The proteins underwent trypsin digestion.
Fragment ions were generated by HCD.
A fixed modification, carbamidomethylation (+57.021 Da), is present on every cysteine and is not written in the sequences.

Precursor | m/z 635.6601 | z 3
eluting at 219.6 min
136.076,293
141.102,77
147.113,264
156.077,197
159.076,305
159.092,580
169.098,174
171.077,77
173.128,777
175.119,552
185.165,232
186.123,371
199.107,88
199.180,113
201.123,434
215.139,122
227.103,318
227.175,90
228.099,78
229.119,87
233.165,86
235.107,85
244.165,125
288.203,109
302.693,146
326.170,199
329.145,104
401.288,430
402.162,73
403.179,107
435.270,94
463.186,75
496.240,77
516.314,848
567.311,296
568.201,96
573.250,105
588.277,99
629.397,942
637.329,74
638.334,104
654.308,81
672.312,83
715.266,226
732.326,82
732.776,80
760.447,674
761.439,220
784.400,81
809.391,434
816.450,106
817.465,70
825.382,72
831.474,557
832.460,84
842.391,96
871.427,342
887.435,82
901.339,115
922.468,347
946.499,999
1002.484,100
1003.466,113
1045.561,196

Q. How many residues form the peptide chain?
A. The peptide has 18 residues.

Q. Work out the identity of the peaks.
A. 175.119 (y1+), 288.203 (y2+), 401.288 (y3+), 516.314 (y4+), 629.397 (y5+), 760.447 (y6+), 831.474 (y7+), 946.499 (y8+), 1045.561 (y9+), 159.076 (b2+), 573.250 (b6+), 672.312 (b7+), 228.099 (b3-H2O+), 329.145 (b4-H2O+), 654.308 (b7-H2O+), 842.391 (b9-H2O+), 173.128 (TV-CO internal), 199.107 (TP internal), 199.180 (LI-CO internal), 201.123 (TV internal), 227.103 (PE internal), 227.175 (LI internal), 229.119 (EV internal), 326.170 (PEV internal), 403.179 (STVD internal)

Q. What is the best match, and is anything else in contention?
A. TGSTPEVSTVDAMLDLIR [very high]
Probably mixed in: HEDGEFWMSFSDFLR/3 at m/z 634.94, with 435.270 (y3+), 568.201 (b5+), 637.329 (y5+), 715.266 (b6+), 784.400 (y6+), 871.427 (y7+)